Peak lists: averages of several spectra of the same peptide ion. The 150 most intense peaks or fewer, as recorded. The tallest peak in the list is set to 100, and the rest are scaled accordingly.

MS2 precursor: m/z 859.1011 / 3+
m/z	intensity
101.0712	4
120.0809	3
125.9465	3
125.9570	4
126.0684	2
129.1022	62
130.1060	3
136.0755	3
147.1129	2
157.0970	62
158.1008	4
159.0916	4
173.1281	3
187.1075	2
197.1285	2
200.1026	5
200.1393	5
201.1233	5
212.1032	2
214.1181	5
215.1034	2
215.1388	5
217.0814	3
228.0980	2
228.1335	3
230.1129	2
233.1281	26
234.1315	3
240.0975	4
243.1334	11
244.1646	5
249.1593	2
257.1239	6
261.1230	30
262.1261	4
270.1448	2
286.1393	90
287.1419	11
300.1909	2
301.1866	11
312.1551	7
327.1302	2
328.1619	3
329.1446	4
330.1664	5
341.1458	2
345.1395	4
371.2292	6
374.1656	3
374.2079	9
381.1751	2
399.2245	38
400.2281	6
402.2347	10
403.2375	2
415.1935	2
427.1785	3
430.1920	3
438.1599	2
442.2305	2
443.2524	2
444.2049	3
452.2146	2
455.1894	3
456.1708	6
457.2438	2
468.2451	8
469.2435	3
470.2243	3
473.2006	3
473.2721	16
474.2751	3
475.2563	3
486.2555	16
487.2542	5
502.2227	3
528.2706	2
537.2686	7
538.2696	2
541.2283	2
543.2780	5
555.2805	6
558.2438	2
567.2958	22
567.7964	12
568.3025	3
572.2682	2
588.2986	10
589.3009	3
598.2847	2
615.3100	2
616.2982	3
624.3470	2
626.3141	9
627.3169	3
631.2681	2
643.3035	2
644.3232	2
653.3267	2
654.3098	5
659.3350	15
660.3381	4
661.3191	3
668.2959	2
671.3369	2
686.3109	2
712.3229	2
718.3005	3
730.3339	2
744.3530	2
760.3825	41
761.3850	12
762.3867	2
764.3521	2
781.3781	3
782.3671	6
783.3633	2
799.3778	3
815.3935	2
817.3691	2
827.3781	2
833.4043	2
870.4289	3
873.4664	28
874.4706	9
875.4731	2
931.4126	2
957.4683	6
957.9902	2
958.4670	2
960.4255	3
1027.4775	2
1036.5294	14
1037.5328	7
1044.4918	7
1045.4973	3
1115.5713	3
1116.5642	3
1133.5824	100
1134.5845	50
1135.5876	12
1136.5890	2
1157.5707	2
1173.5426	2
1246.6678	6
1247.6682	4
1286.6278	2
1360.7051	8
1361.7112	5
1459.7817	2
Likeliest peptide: (carb)-IELSSAQQTDVNLPYITADATGPK (confident)
Mods: carbamylation on the N-terminus; Chemical formula: C111H179N29O41; Calculated mass: 2574.2813 Da; Bonds covered: 19 of 23
Interpreted peaks: 101.07 [imm(Q)]; 129.10 [a1]; 130.11 [a1 M+1]; 136.08 [imm(Y)]; 147.11 [y1]; 157.10 [b1]; 158.10 [b1 M+1]; 173.13 [internal-LS-CO]; 187.11 [internal-DV-CO]; 197.13 [internal-IT-H2O]; 200.10 [internal-AQ]; 201.12 [internal-LS]; 212.10 [internal-QT-H2O]; 214.12 [internal-VN]; 215.10 [internal-DV]; 215.14 [internal-IT]; 217.08 [internal-TD]; 228.13 [y5-H2O++]; 230.11 [internal-QT]; 233.13 [internal-PY-CO]; 234.13 [internal-PY-CO M+1]; 243.13 [internal-EL]; 244.16 [y2]; 257.12 [internal-QQ]; 261.12 [internal-PY]; 262.13 [internal-PY M+1]; 286.14 [b2]; 287.14 [b2 M+1]; 301.19 [y3]; 312.16 [internal-ELS-H2O]; 327.13 [internal-QTD-H2O]; 328.16 [internal-AQQ]; 329.14 [internal-DVN]; 330.17 [internal-ELS]; 345.14 [internal-QTD]; 371.23 [a3]; 374.17 [internal-SSAQ]; 374.21 [internal-LPY]; 399.22 [b3]; 400.23 [b3 M+1]; 402.23 [y4]; 403.24 [y4 M+1]; 415.19 [internal-SAQQ]; 430.19 [internal-TDVN]; 442.23 [internal-DVNL]; 444.20 [internal-QTDV]; 468.25 [b4-H2O]; 469.24 [b4-H2O M+1]; 473.20 [internal-QQTD]; 473.27 [y5]; 474.28 [y5 M+1]; 475.26 [internal-PYIT]; 486.26 [b4]; 487.25 [b4 M+1]; 555.28 [b5-H2O]; 567.30 [y11++]; 567.80 [y11++ M+1]; 568.30 [y11++ M+2]; 588.30 [y6]; 589.30 [y6 M+1]; 626.31 [b6-H2O]; 627.32 [b6-H2O M+1]; 644.32 [b6]; 659.34 [y7]; 660.34 [y7 M+1]; 661.32 [internal-PYITAD]; 760.38 [y8]; 761.39 [y8 M+1]; 762.39 [y8 M+2]; 873.47 [y9]; 874.47 [y9 M+1]; 875.47 [y9 M+2]; 1036.53 [y10]; 1037.53 [y10 M+1]; 1115.57 [y11-H2O]; 1116.56 [y11-H2O M+1]; 1133.58 [y11]; 1134.58 [y11 M+1]; 1135.59 [y11 M+2]; 1136.59 [y11 M+3]; 1246.67 [y12]; 1247.67 [y12 M+1]; 1360.71 [y13]; 1361.71 [y13 M+1]; 1459.78 [y14]

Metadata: Origin (species): Escherichia coli. Fragmentation method: HCD.